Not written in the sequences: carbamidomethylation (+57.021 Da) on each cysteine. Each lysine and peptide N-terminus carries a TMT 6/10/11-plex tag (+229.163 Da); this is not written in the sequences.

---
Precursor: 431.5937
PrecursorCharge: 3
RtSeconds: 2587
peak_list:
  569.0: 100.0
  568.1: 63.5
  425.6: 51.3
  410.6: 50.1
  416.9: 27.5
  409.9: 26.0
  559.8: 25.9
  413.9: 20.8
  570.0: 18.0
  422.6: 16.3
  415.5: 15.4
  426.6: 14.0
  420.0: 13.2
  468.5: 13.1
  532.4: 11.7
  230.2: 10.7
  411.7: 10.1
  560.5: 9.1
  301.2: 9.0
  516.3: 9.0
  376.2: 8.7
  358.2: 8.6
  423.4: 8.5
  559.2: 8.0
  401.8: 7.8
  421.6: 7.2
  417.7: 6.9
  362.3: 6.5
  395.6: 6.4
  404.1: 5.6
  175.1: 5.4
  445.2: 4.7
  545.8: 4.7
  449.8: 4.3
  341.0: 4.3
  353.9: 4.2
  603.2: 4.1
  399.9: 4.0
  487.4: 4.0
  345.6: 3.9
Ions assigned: 425.6 = precursor-H2O+++, 559.8 = b(7)++, 468.5 = y(7)++, 532.4 = y(2)+, 516.3 = b(3)+, 358.2 = b(1)+, 175.1 = y(1)+, 445.2 = b(2)+, 603.2 = b(4)+, 345.6 = y(4)++
Ranked matches:
  QSASGTKR (0.99)
Chemical formula: C48[13C]8H99N15[15N]2O17; Backbone bonds with an ion: 6 of 7; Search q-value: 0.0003; Measured neutral mass: 1291.759 Da; Residues the ladder does not order: G5-T6

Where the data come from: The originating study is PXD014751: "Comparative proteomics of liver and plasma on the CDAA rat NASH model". Sampled organism(s): Rattus norvegicus. Experimental condition: strain: Han Wistar (RjHan:WI); time: 12 weeks on diet; diet: CDAA and CSAA animals mixed in one TMT plex. The digestion used trypsin. Run on Orbitrap Fusion Lumos, fragmented with CID. Fragment masses are of low resolution, good to about 0.5 m/z.